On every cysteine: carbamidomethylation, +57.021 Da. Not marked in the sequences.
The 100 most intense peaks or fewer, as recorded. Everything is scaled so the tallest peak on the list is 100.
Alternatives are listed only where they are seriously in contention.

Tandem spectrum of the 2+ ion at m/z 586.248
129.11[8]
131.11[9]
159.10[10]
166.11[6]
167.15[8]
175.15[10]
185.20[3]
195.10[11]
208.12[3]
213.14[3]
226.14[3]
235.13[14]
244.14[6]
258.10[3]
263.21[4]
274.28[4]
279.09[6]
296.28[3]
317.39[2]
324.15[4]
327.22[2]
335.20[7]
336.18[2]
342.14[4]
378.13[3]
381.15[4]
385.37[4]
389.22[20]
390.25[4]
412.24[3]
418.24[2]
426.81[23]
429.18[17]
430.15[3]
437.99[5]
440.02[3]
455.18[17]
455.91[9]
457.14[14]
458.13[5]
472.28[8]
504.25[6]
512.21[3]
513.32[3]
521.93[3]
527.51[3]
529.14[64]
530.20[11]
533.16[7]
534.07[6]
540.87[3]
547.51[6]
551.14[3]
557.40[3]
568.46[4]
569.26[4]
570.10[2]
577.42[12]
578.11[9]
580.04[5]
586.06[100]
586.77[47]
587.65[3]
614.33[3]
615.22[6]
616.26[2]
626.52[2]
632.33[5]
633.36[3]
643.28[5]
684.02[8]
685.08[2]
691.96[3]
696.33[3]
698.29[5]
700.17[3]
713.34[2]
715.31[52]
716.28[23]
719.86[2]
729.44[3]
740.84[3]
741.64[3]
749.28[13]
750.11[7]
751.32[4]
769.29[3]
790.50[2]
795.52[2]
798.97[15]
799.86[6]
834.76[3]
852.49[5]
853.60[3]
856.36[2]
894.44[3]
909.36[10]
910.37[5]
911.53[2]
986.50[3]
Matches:
* DFGHWGHCR 99%
Elemental formula: C51H66N18O13S | Share of listed intensity explained: 40% | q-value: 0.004 | Observed mass: 1170.481 Da | Peptide ends: one end was not made by the enzyme
Peak identities: 159.10 immonium W, 175.15 y1, 235.13 a2, 263.21 b2, 335.20 y2, 426.81 y6^2, 429.18 a4, 455.18 y3-NH3 or y7^2, 457.14 b4, 458.13 b4 M+1, 472.28 y3, 512.21 y4-NH3, 529.14 y4, 530.20 y4 M+1, 577.42 parent-H2O^2, 615.22 a5, 643.28 b5, 698.29 y5-NH3, 700.17 b6, 715.31 y5, 716.28 y5 M+1, 909.36 y7, 910.37 y7 M+1

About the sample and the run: The sample material stems from Sus scrofa domesticus. Extracellular vesicles isolated by differential ultracentrifugation and 0.22 µm filtration; lysed in 8 M urea, trypsin digested; nano-LC C18 75 min gradient on UltiMate 3000 coupled to Orbitrap Fusion Lumos, positive mode, data-dependent acquisition. Sample conditions: strain: Duroc; material: seminal plasma extracellular vesicles; method: nano-LC C18, Orbitrap Fusion Lumos, positive mode, data-dependent acquisition. enzyme=trypsin. The data were collected using HCD fragmentation. Low-resolution MS/MS; allow 0.5 m/z on fragment masses.